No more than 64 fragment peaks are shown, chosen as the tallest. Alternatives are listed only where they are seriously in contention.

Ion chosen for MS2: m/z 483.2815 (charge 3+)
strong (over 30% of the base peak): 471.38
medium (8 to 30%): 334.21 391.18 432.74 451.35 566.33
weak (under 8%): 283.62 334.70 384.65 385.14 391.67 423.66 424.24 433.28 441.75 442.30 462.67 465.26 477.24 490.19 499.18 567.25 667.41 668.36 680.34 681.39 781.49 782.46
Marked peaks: 451.35 = y1+ +K[TMTpro] | 566.33 = y2+ +D | 667.41 = y3+ +T | 334.21 = y3++ | 384.65 = y4++ +T | 680.34 = b3+ +[TMTpro]-FDI | 781.49 = b4+ +T | 391.18 = b4++ | 668.36 = y3+ isotope | 681.39 = b3+ isotope | 782.46 = b4+ isotope
Best match: [TMTpro]-FDITTDK[TMTpro]
Assignment confidence: 0.99
Mods: a TMTpro tag on the N-terminus and a TMTpro tag on K7
Theoretical neutral mass: 1446.8215 Da
Intensity explained: 32%
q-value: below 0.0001
Source protein: Aminopeptidase N (KY5_7107c, A0A291QL00)
Organism: Streptomyces formicae
Residues the ladder does not order: F1-I3

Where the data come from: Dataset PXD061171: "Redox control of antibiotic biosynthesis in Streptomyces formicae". Source organism: Streptomyces formicae. Biomass from SFM agar (5 days, cellophane) lysed in SDS, chloroform/methanol precipitation, trypsin digestion in SDC, TMT16plex labelling, pooled, high-pH reversed-phase fractionation, LC-MS/MS on Orbitrap Eclipse. Sample conditions: material: whole-cell biomass; medium: SFM agar; time: 5 days growth. Digest: trypsin. Which instrument and fragmentation? Orbitrap Eclipse and CID. The fragment scans are low resolution (about ±0.5 m/z).